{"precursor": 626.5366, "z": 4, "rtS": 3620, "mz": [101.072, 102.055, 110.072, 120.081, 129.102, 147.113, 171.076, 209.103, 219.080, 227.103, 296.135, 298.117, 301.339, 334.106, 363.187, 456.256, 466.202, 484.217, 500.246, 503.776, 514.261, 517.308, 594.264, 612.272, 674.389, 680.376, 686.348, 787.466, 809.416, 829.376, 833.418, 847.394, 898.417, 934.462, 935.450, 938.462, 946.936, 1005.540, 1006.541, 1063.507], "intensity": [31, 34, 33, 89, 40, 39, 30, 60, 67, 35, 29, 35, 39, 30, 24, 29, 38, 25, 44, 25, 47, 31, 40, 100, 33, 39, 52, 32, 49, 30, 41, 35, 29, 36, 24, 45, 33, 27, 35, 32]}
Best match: AHSSTQPPEFDSGVETFSVHTDK (almost certain)
PTMs: none
Chemical formula: C108H159N29O40
Calculated mass: 2502.1299 Da
Source protein: Tight junction protein 1 (Tjp1, P39447)
Residues: 1574-1596
Protein's organism: Mus musculus
Neutral mass: 2502.117 Da
Residues the ladder does not order: A1-H2, S4-T5, P7-V14, S18-V19, T21-D22
What each peak is: 101.072 [Q immonium], 102.055 [E immonium], 110.072 [H immonium], 120.081 [F immonium], 129.102 [y1-18], 147.113 [y1], 209.103 [b2], 227.103 [int(PE)], 296.135 [b3], 363.187 [y3], 466.202 [b5-18], 484.217 [b5], 500.246 [y4], 594.264 [b6-18], 612.272 [b6], 686.348 [y6], 833.418 [y7], 934.462 [y8], 1063.507 [y9]

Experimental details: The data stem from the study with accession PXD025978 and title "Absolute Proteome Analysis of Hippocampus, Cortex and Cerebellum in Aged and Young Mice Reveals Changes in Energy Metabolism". The sample analysed here came from Mus musculus. For digestion, trypsin was used. Note that the data were acquired on Q Exactive HF with HCD fragmentation.